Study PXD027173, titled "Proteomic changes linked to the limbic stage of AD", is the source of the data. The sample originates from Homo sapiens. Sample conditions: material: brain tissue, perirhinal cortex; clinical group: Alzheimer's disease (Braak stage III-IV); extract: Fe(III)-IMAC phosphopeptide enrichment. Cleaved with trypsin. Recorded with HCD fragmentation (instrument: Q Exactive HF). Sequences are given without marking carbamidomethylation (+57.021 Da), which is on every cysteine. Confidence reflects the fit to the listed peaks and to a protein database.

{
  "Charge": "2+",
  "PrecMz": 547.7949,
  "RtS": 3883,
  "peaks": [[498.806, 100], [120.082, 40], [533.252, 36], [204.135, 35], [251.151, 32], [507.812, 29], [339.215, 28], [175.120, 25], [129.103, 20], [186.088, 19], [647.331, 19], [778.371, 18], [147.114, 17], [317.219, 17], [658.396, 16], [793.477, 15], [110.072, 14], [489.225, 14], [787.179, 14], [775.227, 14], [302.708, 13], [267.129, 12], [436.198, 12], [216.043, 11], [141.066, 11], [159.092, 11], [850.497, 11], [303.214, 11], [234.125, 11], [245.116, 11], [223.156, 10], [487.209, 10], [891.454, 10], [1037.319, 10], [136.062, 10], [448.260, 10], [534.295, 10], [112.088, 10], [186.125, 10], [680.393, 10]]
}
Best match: RLS[Phospho]PIMLGK (firm, 99%)
Mods: phosphorylation on S3 | Elemental formula: C45H84N13O14PS | Theoretical neutral mass: 1093.5719 Da | Precursor mass error: +3.1 ppm | Matched intensity: 47% | Measured neutral mass: 1093.575 Da
Fragment annotation: 112.09: imm(R-NH3), 129.10: y1-H2O, 147.11: y1, 186.13: y2-H2O, 204.14: y2, 317.22: y3, 339.22: b3-H3PO4, 448.26: y4, 498.81: p-H3PO4 2+, 647.33: b5, 658.40: y6, 680.39: b6-H3PO4, 778.37: b6, 793.48: b7-H3PO4, 850.50: b8-H3PO4, 891.45: b7